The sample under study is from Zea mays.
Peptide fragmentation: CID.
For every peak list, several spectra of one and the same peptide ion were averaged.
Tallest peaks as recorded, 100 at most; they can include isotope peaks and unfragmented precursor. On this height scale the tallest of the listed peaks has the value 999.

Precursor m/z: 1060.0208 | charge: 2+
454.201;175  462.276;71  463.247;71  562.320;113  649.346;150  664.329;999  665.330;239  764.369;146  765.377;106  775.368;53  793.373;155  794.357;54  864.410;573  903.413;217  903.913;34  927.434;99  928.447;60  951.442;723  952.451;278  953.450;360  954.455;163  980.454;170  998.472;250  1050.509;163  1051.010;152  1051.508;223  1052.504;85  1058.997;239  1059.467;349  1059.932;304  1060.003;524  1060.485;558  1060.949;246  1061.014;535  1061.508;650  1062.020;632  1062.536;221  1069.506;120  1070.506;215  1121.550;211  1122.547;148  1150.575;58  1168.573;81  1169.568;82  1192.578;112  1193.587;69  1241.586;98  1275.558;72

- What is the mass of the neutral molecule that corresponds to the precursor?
  The calculation (m/z − 1.00728) × 2 returns 2118.027 Da.

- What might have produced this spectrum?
    TLVFTSDYAAVSAEPISNPH (confidence 0.99)

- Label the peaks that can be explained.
  454.201 = y4 | 562.320 = b5 | 649.346 = b6 | 664.329 = y6 | 665.330 = y6 13C | 764.369 = b7 | 765.377 = b7 13C | 775.368 = y7-H2O | 793.373 = y7 | 864.410 = y8 | 903.413 = y17^2+ | 903.913 = y17^2+ 13C | 927.434 = b8 | 928.447 = b8 13C | 951.442 = y9 | 952.451 = y9 13C | 980.454 = b9-H2O | 998.472 = b9 | 1050.509 = y10 | 1060.003 = precursor^2+ | 1069.506 = b10 | 1121.550 = y11 | 1122.547 = y11 13C | 1168.573 = b11 | 1169.568 = b11 13C | 1192.578 = y12 | 1193.587 = y12 13C